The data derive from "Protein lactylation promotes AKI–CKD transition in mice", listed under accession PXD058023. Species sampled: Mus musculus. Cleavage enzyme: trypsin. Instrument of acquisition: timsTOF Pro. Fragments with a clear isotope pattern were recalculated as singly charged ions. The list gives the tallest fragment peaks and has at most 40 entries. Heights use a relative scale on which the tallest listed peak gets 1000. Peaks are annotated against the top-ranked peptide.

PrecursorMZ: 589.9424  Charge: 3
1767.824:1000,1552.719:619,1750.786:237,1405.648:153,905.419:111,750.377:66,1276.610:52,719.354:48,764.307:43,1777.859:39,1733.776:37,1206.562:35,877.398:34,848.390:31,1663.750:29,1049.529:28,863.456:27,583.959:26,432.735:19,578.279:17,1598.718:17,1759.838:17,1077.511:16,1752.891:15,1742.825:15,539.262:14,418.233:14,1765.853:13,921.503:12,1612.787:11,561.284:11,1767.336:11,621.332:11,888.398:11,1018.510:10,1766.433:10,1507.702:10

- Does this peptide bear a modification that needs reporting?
  Yes, the peptide bears lactylation on K7 and carbamidomethylation on C9.

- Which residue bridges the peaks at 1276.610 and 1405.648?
  A residue mass of 129.043, that of glutamate (E), matches the observed gap of 129.038.

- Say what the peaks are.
  y7 2+ = 539.262, y5 = 764.307, y6 = 877.398, y7 = 1077.511, y9 = 1276.610, y10 = 1405.648, y11 = 1552.719, y12-NH3 = 1663.750

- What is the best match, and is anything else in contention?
  SQFEAQK(+72.02)IC(+57.02)YEHR
Est. probability: 90%
Runners-up: none found

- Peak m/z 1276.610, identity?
  Assignment for m/z 1276.610: y9, i.e. the last 9 residues (AQKICYEHR), charge 1+.

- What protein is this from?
  Isocitrate dehydrogenase [NADP] cytoplasmic (Idh1, O88844), residues 237 to 249.

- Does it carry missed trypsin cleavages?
  None.